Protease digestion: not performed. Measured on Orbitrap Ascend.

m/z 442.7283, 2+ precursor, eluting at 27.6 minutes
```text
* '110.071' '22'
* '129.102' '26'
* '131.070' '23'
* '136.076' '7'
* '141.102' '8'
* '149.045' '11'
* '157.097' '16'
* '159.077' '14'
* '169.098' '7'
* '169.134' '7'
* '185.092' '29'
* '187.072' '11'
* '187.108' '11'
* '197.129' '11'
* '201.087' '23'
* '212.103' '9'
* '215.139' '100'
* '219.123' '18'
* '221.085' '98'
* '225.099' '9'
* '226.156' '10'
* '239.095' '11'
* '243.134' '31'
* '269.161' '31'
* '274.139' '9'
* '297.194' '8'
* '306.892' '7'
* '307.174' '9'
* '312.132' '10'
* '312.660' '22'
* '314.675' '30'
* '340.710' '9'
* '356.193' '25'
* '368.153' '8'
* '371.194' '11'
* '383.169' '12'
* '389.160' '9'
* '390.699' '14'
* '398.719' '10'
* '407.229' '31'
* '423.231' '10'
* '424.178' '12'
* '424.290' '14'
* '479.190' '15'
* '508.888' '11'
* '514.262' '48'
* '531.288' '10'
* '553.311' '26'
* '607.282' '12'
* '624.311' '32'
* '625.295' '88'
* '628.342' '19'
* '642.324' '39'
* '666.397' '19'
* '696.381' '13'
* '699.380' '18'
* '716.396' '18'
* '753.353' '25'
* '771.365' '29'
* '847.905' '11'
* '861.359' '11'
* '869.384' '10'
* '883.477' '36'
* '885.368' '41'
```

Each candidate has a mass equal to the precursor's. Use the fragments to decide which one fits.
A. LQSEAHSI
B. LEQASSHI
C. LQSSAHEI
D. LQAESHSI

(B)
The b and y ions that match come to 3 for A, 8 for B, 4 for C and 3 for D.

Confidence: 90%
Other candidates: IEQATVHS (confidence 5%)
Interpreted peaks for the leading candidate:
imm. H: 110.071
a2+: 215.139
b2+: 243.134
y2+: 269.161
internal SSH: 312.132
y6-H2O++: 312.660
y3+: 356.193
b3+: 371.194
internal ASSH: 383.169
y5+: 514.262
y6-H2O+: 624.311
y6-NH3+: 625.295
y6+: 642.324
b7+: 753.353
y7+: 771.365